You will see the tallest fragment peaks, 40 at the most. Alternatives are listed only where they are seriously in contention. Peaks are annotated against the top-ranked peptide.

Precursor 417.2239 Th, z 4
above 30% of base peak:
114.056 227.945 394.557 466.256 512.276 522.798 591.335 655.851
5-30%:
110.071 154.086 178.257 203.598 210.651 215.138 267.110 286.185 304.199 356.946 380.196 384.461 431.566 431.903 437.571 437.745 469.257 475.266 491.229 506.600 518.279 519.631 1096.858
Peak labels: 110.071: H immonium, 114.056: b1, 267.110: int. EH, 380.196: int. LEH, 394.557: y11 3+, 437.571: y12 3+, 437.745: y8 2+, 466.256: y9 2+, 475.266: y13 3+, 518.279: y14 3+, 522.798: y10 2+, 591.335: y11 2+, 655.851: y12 2+
Proposed sequence: [Acetyl]-AELEHLGGKRAESAR
Confidence: 99%
PTMs: acetylation on the N-terminus | Precursor error: +4.2 ppm | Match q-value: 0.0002 | Precursor neutral mass: 1664.866 Da

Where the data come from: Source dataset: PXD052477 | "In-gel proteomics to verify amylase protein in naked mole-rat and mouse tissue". Organisms in this study: Mus musculus and Heterocephalus glaber. The study asks how naked mole-rat hearts handle glycogen under anoxia and whether amylase protein is present in naked mole-rat and mouse organs. Heart, liver and brain homogenates from both species were separated by SDS-PAGE, and bands in the expected amylase size ranges were excised and analysed by proteomics to verify amylase. Experimental condition: extract: in-gel tryptic digest. The protease used was trypsin. Instrument = Orbitrap Exploris 480; fragmentation = HCD.